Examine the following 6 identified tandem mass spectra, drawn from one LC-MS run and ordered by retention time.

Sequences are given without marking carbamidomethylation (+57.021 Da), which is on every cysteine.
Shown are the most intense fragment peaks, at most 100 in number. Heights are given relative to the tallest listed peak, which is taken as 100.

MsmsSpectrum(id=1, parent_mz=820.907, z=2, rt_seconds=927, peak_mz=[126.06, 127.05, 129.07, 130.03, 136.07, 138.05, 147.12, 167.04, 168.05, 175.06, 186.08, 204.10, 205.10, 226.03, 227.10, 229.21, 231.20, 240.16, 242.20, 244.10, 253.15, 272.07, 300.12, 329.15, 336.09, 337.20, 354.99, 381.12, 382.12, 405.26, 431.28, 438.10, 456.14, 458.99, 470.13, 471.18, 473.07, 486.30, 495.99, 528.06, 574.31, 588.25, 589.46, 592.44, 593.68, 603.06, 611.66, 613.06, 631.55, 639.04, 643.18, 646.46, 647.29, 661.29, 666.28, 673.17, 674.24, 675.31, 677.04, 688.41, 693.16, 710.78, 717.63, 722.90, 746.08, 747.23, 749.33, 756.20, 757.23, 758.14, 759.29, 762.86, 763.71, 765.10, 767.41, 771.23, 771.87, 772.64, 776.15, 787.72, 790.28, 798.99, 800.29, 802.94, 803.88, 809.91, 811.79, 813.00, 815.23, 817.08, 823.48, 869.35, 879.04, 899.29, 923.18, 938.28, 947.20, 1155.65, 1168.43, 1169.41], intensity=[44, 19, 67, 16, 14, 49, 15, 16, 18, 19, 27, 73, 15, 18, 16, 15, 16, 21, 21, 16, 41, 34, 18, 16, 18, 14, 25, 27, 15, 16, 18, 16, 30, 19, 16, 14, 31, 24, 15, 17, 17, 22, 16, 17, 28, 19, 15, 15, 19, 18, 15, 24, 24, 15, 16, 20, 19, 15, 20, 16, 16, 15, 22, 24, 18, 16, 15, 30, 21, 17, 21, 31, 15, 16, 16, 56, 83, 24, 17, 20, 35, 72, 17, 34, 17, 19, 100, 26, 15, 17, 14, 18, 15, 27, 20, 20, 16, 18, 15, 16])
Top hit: LRSETMTFTTPSNR
Assignment confidence: 99%
Identified fragments:
* 811.79 = p-H2O²⁺
* 253.15 = b2-NH3
* 473.07 = y4
* 486.30 = b4
* 242.20 = a2
* 175.06 = y1
* 1155.65 = y10
* 574.31 = y5
* 329.15 = a3
* 1168.43 = b10

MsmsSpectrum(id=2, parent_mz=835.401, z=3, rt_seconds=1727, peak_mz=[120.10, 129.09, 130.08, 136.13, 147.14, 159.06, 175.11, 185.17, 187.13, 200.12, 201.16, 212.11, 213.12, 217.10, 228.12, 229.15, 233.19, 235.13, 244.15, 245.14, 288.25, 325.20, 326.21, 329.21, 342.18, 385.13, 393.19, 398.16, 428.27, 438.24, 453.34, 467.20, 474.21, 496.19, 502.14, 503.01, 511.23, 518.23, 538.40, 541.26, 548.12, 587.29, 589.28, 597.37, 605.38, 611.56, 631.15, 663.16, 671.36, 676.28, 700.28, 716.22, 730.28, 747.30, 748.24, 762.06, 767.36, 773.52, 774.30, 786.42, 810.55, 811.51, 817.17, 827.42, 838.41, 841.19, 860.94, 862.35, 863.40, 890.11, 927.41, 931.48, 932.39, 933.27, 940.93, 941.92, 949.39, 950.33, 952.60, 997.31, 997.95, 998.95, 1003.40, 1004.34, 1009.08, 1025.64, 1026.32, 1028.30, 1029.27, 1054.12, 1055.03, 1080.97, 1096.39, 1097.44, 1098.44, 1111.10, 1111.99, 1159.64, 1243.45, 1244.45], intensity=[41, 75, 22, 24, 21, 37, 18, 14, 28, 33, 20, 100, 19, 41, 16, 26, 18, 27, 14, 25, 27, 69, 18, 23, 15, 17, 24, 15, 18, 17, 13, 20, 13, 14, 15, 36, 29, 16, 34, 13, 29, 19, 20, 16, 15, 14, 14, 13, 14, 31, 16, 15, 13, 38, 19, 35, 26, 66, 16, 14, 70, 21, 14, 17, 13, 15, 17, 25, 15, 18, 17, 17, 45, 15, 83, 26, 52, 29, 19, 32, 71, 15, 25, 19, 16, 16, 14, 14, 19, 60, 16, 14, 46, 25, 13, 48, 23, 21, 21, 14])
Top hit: DAPNLICTPHAAFFSDASATELR
Assignment confidence: 99%
Identified fragments:
* 940.93 = y17²⁺
* 997.95 = y18²⁺
* 810.55 = y15²⁺
* 773.52 = y21³⁺
* 1054.12 = y19²⁺
* 949.39 = y9
* 1111.10 = y20²⁺
* 1096.39 = y10
* 120.10 = Imm-F
* 747.30 = y7
* 159.06 = a2
* 762.06 = y14²⁺
* 676.28 = y6
* 950.33 = y9 isotope
* 511.23 = b5
* 288.25 = y2
* 1097.44 = y10 isotope
* 862.35 = y8
* 1243.45 = y11
* 1159.64 = y21²⁺
* 589.28 = y5
* 748.24 = y7 isotope
* 175.11 = y1
* 860.94 = y16²⁺
* 518.23 = y4
* 398.16 = b4
* 863.40 = y8 isotope
* 1244.45 = y11 isotope
* 631.15 = b12²⁺
* 730.28 = y7-NH3

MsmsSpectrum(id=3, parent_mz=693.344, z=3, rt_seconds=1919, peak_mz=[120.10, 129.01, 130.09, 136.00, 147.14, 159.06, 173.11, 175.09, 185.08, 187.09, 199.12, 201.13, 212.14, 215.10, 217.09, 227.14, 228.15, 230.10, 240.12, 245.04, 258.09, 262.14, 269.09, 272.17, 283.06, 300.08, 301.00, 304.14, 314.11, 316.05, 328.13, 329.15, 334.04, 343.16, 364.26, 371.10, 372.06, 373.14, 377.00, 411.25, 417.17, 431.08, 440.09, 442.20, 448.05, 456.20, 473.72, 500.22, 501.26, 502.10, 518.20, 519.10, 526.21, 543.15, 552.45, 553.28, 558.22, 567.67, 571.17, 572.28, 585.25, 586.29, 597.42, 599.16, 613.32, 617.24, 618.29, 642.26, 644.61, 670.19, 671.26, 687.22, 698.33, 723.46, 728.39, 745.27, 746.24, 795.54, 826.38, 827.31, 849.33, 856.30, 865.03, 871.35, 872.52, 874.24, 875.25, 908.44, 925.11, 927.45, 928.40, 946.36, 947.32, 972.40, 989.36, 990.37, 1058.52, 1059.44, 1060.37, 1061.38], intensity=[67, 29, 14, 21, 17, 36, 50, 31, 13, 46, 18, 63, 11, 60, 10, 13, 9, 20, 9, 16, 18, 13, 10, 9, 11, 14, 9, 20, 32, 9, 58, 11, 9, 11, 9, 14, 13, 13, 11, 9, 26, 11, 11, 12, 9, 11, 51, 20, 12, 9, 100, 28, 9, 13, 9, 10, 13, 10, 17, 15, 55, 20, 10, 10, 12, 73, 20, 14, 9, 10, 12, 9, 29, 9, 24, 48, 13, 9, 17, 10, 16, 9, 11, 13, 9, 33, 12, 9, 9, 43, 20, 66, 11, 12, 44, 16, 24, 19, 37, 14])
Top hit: SLLWAANDFADEQVTLER
Assignment confidence: 99%
Identified fragments:
* 518.20 = y4
* 617.24 = y5
* 120.10 = Imm-F
* 201.13 = b2
* 173.11 = a2
* 745.27 = y6
* 989.36 = y8
* 1060.37 = y9
* 159.06 = Imm-W
* 874.24 = y7
* 314.11 = b3
* 175.09 = y1
* 519.10 = y4 isotope
* 417.17 = y3
* 500.22 = b4
* 304.14 = y2
* 618.29 = y5 isotope
* 571.17 = b5
* 990.37 = y8 isotope
* 1061.38 = y9 isotope
* 642.26 = b6
* 746.24 = y6 isotope
* 871.35 = b8
* 972.40 = y8-NH3
* 875.25 = y7 isotope
* 856.30 = y7-H2O
* 872.52 = b8 isotope

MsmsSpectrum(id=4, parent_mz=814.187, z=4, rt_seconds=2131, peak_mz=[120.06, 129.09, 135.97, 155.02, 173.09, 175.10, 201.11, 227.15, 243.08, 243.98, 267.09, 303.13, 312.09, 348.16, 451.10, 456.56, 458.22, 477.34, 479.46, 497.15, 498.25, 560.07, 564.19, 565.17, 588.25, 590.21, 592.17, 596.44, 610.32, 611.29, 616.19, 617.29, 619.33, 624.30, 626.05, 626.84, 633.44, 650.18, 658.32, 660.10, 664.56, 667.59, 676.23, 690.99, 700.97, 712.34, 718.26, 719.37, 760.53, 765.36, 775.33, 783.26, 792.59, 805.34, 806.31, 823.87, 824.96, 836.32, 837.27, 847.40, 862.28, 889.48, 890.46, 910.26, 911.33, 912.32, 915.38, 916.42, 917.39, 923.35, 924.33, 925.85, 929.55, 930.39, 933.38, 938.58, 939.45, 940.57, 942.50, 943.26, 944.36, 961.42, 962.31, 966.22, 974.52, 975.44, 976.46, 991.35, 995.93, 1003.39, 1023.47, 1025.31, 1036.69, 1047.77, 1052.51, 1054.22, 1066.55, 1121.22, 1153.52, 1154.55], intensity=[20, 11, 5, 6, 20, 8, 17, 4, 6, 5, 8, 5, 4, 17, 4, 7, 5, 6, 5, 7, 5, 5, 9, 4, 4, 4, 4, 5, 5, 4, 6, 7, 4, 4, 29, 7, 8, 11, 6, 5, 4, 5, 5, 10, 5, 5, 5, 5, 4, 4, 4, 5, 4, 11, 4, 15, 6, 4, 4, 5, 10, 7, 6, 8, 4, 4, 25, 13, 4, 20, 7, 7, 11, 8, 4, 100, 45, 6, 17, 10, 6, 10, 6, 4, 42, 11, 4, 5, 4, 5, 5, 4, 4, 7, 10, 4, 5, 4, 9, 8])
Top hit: FKESLASFLQNIPGINDLITHPVENSTLR
Assignment confidence: 99%
Identified fragments:
* 938.58 = y17²⁺
* 626.05 = y17³⁺
* 915.38 = y8
* 120.06 = Imm-F
* 823.87 = b15²⁺
* 916.42 = y8 isotope
* 805.34 = y14²⁺
* 1052.51 = y9
* 1153.52 = y10
* 175.10 = y1
* 910.26 = b8
* 1154.55 = y10 isotope
* 676.23 = b6
* 1023.47 = b9
* 590.21 = y5
* 911.33 = b8 isotope

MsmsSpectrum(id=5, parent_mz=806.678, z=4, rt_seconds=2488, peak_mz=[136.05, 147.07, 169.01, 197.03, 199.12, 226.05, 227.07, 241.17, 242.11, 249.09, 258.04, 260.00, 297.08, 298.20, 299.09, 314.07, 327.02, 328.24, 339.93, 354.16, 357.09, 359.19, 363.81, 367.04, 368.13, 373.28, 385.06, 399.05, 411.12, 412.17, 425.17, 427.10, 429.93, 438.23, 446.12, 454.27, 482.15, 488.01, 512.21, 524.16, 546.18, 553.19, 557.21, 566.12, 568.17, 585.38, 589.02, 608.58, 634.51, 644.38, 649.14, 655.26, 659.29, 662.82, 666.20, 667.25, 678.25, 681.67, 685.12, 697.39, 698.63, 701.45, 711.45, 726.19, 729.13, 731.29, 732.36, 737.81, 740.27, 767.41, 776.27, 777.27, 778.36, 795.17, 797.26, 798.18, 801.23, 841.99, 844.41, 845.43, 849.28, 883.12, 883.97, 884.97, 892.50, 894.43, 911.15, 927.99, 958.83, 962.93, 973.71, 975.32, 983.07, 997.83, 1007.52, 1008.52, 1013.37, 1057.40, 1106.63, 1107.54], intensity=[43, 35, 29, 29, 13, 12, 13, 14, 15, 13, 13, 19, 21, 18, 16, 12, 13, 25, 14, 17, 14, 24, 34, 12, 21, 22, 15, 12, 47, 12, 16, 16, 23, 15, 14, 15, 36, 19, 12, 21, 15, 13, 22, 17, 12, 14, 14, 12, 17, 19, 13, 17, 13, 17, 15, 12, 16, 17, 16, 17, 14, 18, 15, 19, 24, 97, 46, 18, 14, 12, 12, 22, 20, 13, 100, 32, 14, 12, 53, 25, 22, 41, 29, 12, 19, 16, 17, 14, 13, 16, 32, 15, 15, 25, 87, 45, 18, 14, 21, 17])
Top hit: LGGAMPQAAPPTDAPVVDTAEQVYISSLALLK
Assignment confidence: 99%
Identified fragments:
* 797.26 = b9
* 731.29 = y7
* 1007.52 = y9
* 844.41 = y8
* 732.36 = y7 isotope
* 1008.52 = y9 isotope
* 136.05 = Imm-Y
* 147.07 = y1
* 798.18 = b9 isotope
* 973.71 = y18²⁺
* 845.43 = y8 isotope
* 373.28 = y3
* 557.21 = y5
* 1106.63 = y10
* 260.00 = y2
* 726.19 = b8
* 644.38 = y6
* 737.81 = b16²⁺
* 1107.54 = y10 isotope
* 655.26 = b7
* 894.43 = b10
* 242.11 = y2-H2O

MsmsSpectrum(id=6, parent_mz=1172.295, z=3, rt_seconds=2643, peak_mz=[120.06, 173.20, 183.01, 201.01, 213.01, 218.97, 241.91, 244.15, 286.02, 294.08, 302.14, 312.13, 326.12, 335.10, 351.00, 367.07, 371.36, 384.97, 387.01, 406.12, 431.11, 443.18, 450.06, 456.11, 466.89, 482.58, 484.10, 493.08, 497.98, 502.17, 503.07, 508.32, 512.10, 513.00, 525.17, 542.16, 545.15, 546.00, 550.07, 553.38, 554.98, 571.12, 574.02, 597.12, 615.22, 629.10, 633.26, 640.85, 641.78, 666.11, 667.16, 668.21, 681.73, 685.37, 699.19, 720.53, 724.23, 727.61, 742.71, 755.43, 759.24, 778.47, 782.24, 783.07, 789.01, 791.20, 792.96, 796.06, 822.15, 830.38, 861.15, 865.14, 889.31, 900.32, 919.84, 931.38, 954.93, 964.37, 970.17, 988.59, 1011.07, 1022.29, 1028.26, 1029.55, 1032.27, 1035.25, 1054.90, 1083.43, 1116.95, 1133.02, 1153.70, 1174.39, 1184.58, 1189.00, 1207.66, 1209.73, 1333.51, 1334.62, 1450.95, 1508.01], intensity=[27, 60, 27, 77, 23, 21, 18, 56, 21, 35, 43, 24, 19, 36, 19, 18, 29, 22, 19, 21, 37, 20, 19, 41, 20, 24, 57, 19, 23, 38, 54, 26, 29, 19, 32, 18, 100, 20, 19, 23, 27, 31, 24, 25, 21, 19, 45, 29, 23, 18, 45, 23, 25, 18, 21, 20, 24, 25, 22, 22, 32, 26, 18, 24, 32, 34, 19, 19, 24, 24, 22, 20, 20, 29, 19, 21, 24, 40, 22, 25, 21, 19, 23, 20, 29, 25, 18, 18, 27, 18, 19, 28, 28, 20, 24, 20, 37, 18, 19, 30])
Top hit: TVTEALSALVIALDTLRGEDIPLCSMLSPITSK
Assignment confidence: 90%
Identified fragments:
* 545.15 = y5
* 201.01 = b2
* 484.10 = b5-H2O
* 302.14 = b3
* 502.17 = b5
* 1333.51 = y12
* 431.11 = b4
* 335.10 = y3
* 183.01 = b2-H2O
* 1116.95 = y20²⁺
* 1035.25 = b20²⁺
* 615.22 = b6
* 546.00 = y5 isotope
* 1450.95 = y27²⁺
* 1334.62 = y12 isotope

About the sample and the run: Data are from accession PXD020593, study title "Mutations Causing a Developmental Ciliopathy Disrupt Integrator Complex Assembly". Species in the dataset: Drosophila melanogaster and Homo sapiens. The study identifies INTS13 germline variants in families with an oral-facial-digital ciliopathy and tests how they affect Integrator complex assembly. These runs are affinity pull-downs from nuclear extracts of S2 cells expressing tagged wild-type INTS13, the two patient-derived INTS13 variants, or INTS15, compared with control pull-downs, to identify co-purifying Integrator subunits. Sample details: strain: S2. Peptides were produced with trypsin as the protease. The instrument was Orbitrap Fusion. Fragment tolerance: 0.5 m/z.